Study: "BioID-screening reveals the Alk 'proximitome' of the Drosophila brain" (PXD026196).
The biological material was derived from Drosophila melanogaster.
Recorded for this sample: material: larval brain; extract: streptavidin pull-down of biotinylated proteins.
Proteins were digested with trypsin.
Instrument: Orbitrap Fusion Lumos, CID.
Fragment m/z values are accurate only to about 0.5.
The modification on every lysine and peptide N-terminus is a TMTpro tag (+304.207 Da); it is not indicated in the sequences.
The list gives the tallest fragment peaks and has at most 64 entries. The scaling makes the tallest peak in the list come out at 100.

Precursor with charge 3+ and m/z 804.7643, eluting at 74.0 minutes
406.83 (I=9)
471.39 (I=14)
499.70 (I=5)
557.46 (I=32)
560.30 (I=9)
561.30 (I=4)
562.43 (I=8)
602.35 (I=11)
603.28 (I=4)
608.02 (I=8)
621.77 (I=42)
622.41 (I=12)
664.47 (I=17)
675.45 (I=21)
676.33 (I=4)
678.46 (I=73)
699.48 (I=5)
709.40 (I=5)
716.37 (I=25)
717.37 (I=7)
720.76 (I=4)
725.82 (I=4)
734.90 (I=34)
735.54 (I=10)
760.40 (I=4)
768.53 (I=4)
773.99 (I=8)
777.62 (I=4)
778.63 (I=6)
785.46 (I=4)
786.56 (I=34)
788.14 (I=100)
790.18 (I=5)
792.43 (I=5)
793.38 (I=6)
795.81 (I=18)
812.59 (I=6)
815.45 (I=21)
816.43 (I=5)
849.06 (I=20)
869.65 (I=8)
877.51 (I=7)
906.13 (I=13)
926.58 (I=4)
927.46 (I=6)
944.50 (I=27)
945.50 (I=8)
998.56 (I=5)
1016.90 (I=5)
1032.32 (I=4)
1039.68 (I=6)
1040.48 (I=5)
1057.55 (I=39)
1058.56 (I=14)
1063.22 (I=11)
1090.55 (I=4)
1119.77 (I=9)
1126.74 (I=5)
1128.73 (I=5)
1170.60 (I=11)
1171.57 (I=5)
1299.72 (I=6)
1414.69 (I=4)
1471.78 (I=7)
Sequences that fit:
1. SGLLHEGDEILEVNGQELR (prob. 99%)
Modifications: only the fixed ones
Calculated mass: 2411.2617 Da
Explained intensity: 61%
Bonds covered: 14 of 18
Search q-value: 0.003
Source protein: Protein PALS1 (sdt, E2QD98)
Residues: 1599-1617
Neutral mass: 2411.271 Da
Residues the ladder does not order: S1-L3, G15-E17
Assignments: y5 at 602.35, y6 +N at 716.37, y7 +V at 815.45, y8 +E at 944.50, y9 +L at 1057.55, y10 +I at 1170.60, y11 +E at 1299.72, y12 +D at 1414.69, y13 +G at 1471.78, y15^2 +HE at 869.65, b3 +SGL at 562.43, b4 +L at 675.45, b5 +H at 812.59, b5^2 at 406.83, b6^2 +E at 471.39, b8^2 +GD at 557.46, b9^2 +E at 621.77, b10^2 +I at 678.46, b11^2 +L at 734.90, b13^2 +EV at 849.06, b14^2 +N at 906.13, b17^2 +GQE at 1063.22, b18^2 +L at 1119.77, y8-NH3 at 927.46, y5 isotope at 603.28, b4 isotope at 676.33, y6 isotope at 717.37, y7 isotope at 816.43, y8 isotope at 945.50, y9 isotope at 1058.56, y10 isotope at 1171.57